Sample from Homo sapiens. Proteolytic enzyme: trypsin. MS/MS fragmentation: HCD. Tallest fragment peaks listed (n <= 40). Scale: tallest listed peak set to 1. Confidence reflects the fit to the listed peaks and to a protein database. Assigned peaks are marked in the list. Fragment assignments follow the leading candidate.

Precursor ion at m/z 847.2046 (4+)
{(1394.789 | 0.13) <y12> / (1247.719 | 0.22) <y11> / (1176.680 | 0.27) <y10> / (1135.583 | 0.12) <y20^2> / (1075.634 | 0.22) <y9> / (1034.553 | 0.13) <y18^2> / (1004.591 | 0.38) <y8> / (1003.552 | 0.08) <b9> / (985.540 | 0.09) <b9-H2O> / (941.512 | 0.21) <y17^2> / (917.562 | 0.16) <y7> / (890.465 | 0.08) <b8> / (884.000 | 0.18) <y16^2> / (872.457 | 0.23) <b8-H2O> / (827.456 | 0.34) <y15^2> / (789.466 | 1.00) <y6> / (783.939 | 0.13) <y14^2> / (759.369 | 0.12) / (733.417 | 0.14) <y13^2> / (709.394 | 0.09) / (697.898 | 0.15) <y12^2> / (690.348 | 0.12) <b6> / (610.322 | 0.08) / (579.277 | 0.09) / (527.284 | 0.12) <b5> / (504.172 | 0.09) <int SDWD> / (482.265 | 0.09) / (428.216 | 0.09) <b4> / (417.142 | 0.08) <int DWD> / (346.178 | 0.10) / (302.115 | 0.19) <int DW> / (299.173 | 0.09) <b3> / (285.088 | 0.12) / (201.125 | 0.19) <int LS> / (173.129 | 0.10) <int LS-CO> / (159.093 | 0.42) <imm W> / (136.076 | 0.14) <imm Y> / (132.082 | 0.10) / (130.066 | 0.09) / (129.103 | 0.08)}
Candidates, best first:
1) LGQEVYLSLLSDWDLSTAFATASKPYLQLR (99%)
Molecular formula: C156H241N37O47 | Precursor mass error: +8.5 ppm | Bond coverage: 20 of 29 | Organism: Homo sapiens | Measured neutral mass: 3384.789 Da